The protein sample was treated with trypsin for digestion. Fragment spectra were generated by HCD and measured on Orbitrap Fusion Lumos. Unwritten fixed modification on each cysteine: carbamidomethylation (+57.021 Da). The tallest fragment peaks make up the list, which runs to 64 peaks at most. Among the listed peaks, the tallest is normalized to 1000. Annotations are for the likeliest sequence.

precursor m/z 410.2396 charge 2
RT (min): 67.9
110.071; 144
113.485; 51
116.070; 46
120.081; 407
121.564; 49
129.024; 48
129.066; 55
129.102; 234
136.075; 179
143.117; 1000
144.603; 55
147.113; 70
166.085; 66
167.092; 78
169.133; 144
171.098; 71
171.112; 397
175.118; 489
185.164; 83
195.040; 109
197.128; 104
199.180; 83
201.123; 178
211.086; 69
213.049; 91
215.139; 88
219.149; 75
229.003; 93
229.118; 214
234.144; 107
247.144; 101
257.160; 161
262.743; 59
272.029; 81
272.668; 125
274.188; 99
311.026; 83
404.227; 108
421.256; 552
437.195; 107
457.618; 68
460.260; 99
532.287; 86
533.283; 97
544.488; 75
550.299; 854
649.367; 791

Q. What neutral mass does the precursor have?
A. 818.465 Da, the result of (m/z minus 1.00728) times 2.

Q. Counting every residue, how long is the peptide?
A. The peptide is 7 residues long.

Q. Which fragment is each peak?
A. 120.081 (immonium F), 143.117 (a2), 171.112 (b2), 175.118 (y1), 201.123 (internal VE-CO), 219.149 (internal FV-CO), 229.118 (internal VE), 247.144 (internal FV), 257.160 (y2-NH3), 274.188 (y2), 404.227 (y3-NH3), 421.256 (y3), 532.287 (y4-H2O), 550.299 (y4), 649.367 (y5)

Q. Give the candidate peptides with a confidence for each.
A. {"GLVEFVR": 0.95}

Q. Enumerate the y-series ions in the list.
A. y1, y2, y3, y4 and y5.

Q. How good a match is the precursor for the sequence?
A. We calculate m/z 410.2398, so the error is -0.5 ppm.